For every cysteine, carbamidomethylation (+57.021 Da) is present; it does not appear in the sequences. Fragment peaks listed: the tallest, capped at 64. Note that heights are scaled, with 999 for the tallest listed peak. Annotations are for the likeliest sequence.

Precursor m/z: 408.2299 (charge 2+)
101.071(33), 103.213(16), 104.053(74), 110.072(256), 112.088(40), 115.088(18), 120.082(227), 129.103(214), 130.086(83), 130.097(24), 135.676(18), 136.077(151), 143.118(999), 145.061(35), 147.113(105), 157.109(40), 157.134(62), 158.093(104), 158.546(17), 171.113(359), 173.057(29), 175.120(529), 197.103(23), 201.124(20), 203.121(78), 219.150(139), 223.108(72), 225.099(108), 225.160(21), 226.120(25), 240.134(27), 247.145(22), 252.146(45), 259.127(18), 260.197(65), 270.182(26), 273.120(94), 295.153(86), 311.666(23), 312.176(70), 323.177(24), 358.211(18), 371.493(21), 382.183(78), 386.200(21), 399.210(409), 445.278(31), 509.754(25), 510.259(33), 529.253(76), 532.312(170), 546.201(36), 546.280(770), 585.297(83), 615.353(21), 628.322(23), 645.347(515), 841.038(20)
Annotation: 175.12 -> y1 +R, 312.18 -> y2 +H, 399.21 -> y3 +S, 546.28 -> y4 +F, 645.35 -> y5 +V, 323.18 -> y5^2, 171.11 -> b2 +GI, 270.18 -> b3 +V, 157.11 -> y1-H2O, 158.09 -> y1-NH3, 295.15 -> y2-NH3, 382.18 -> y3-NH3, 529.25 -> y4-NH3, 628.32 -> y5-NH3, 143.12 -> a2, 197.10 -> internal SH-CO, 219.15 -> internal VF-CO, 225.10 -> internal SH, 247.15 -> internal VF, 110.07 -> immonium H, 112.09 -> immonium R-NH3, 120.08 -> immonium F
Possible peptides:
  GIVFSHR (almost certain, 99%)
Elemental formula: C37H58N12O9 | Monoisotopic mass: 814.4450 Da | Error: +0.3 ppm | Intensity explained: 73% | Bond coverage: 5 of 6 | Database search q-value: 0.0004 | Source protein: Tryptophan--tRNA ligase, cytoplasmic (trp-5, Q1K6W9) | Location: 84-90 | Order not fixed by the main ion series: G1-I2

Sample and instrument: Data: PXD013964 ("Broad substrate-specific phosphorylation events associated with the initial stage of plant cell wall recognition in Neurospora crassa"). The sample material stems from Neurospora crassa. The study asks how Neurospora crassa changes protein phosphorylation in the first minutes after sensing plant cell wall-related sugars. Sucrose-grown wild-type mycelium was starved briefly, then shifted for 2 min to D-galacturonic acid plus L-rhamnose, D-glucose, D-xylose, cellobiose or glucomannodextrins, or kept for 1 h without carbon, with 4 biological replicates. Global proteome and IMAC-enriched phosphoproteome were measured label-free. Recorded for this sample: strain: FGSC 2489; genotype: wild type; medium: Vogel's salts, pre-grown on 2% sucrose; treatment: cellobiose; dose: 0.5%; time: 2 minute. The peptides come from proteins digested with trypsin. Spectra were acquired on Q Exactive.